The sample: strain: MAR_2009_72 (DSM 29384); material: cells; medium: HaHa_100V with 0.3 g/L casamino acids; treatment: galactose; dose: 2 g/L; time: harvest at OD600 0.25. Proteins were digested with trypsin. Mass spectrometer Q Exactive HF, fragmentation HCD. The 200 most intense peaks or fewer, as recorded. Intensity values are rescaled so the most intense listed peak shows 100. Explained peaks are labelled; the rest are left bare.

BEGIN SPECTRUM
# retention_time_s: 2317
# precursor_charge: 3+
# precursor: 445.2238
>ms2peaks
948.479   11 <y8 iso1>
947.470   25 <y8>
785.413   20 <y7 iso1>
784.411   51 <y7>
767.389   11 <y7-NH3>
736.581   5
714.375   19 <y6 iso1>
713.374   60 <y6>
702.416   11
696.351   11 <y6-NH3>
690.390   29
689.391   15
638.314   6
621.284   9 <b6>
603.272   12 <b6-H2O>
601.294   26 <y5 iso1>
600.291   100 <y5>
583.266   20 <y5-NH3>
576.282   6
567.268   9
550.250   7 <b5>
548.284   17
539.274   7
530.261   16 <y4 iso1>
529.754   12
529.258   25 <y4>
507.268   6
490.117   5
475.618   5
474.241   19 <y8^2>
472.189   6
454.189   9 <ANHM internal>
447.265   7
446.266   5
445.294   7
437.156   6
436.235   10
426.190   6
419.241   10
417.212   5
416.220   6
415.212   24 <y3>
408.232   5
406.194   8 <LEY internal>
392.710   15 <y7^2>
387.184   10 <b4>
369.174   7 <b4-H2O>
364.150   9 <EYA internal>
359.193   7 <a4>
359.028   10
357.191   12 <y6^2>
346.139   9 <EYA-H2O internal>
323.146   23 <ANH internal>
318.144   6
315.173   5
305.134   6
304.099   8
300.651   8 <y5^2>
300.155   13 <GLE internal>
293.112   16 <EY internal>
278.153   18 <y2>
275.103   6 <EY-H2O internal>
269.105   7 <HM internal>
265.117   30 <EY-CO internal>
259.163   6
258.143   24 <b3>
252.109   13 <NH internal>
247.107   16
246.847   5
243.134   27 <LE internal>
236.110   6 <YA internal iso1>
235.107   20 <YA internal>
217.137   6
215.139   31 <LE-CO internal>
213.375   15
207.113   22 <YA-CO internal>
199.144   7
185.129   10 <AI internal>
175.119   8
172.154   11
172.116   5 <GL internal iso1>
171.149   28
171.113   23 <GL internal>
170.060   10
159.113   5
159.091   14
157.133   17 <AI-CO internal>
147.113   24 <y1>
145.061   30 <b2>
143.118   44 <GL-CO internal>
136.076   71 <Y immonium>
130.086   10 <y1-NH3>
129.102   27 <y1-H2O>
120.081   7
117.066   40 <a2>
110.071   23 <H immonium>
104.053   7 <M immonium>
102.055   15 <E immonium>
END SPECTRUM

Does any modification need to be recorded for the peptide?
No modification to report.

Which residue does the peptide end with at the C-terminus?
Lysine, symbol K.

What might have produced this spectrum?
1. SGLEYAIANHMK (firm)